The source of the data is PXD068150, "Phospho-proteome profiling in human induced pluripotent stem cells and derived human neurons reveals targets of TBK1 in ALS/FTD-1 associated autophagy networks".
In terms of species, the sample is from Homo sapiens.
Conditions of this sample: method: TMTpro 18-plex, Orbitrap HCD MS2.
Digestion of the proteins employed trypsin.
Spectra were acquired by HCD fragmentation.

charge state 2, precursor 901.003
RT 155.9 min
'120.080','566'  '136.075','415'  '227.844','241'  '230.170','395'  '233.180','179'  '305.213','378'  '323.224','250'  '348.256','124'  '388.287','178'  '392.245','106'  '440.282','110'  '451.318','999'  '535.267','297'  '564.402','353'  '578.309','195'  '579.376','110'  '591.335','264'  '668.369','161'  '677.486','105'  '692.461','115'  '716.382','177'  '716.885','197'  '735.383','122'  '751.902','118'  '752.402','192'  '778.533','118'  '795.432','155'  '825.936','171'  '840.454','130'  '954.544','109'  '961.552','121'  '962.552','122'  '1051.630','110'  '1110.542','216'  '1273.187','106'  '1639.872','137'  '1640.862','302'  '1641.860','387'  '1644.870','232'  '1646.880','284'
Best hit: [+304.2071]-DDISILATGC[+57.0215]K[+304.2071] (prob. 0.99)
Modifications: a TMTpro tag on the N-terminus, carbamidomethylation on C10 and a TMTpro tag on K11; Matched intensity: 27%; Taxon: Homo sapiens; Residues whose order the peaks leave open: D1-D2, I3-S4, A7-T8, G9-C10
Labelled peaks:
305.213	whole tag
392.245	a1
451.318	y1
535.267	b2
668.369	y3
735.383	b4
840.454	y5
961.552	b6
962.552	b6 iso1